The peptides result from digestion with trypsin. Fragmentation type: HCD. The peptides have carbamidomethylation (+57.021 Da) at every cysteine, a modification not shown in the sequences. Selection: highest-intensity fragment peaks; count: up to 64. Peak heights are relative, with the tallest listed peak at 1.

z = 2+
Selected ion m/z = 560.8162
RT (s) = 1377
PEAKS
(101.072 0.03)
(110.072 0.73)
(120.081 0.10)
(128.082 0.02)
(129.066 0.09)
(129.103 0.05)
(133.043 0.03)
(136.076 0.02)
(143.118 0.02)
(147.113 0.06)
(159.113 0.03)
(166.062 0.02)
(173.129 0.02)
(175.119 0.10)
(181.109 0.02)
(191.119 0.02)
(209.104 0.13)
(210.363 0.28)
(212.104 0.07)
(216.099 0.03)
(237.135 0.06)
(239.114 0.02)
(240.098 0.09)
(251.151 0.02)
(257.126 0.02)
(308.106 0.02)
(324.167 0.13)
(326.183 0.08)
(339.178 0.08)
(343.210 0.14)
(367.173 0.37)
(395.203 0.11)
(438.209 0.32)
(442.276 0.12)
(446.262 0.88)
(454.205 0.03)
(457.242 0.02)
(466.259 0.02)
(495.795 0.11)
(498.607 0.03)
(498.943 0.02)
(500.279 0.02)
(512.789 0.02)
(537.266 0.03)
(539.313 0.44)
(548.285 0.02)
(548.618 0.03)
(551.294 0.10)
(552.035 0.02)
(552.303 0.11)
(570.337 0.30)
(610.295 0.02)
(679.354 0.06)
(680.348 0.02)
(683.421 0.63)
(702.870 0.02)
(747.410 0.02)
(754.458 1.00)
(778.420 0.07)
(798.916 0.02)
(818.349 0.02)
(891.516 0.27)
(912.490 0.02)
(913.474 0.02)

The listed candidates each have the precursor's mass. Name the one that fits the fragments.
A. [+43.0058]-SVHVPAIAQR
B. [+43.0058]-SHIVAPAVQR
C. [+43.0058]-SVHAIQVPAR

Best fit: C
Matched fragment ions of the b and y series: 7 for A, 4 for B and 14 for C.

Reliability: 99%
Fragment matches: 175.119 y1, 343.210 y3, 442.276 y4, 570.337 y5, 683.421 y6, 754.458 y7, 891.516 y8, 446.262 y8^2, 495.795 y9^2, 367.173 b3, 438.209 b4, 551.294 b5, 679.354 b6, 778.420 b7, 326.183 y3-17, 212.104 b2-18, 339.178 a3, 552.303 prec-17^2, 181.109 internal HA-28, 209.104 internal HA, 237.135 internal VH, 101.072 immonium Q, 110.072 immonium H